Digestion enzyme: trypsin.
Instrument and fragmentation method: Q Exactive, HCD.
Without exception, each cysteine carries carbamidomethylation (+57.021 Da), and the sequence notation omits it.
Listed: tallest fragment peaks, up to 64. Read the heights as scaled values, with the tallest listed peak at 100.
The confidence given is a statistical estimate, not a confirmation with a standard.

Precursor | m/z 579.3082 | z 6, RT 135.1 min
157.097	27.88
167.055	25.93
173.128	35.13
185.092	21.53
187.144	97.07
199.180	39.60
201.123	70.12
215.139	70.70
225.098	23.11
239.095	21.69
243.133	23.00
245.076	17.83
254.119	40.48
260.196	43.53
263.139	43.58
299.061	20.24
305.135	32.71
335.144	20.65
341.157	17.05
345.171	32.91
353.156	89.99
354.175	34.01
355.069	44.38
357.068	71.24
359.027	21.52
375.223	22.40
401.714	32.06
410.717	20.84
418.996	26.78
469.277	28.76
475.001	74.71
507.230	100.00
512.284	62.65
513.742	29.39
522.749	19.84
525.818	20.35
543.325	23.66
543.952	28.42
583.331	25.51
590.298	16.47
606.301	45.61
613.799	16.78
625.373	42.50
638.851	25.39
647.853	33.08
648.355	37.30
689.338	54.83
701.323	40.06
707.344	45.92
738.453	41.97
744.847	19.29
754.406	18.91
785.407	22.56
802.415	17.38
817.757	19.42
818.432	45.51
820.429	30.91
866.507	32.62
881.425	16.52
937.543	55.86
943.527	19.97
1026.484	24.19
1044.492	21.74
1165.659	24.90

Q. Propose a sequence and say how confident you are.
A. HSQPGVTLISPPPHHDIYSIEDLAQLIHDLK - firm, 99%

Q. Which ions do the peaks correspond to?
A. 260.20: y2; 375.22: y3; 512.28: y4; 625.37: y5; 738.45: y6; 866.51: y7; 937.54: y8; 469.28: y8++; 525.82: y9++; 1165.66: y10; 583.33: y10++; 647.85: y11++; 785.41: y20+++; 817.76: y21+++; 225.10: b2; 353.16: b3; 507.23: b5; 254.12: b5++; 606.30: b6; 707.34: b7; 354.18: b7++; 820.43: b8; 410.72: b8++; 638.85: y11-H2O++; 335.14: b3-H2O; 689.34: b7-H2O; 345.17: b7-H2O++; 802.42: b8-H2O; 401.71: b8-H2O++; 157.10: internal GV; 173.13: internal VT-CO; 185.09: internal SP; 187.14: internal TL-CO; 201.12: internal VT; 215.14: internal TL; 243.13: internal IE; 245.08: internal ED; 648.36: y11++ M+1

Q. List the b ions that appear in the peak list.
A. b2, b3, b5, b6, b7 and b8.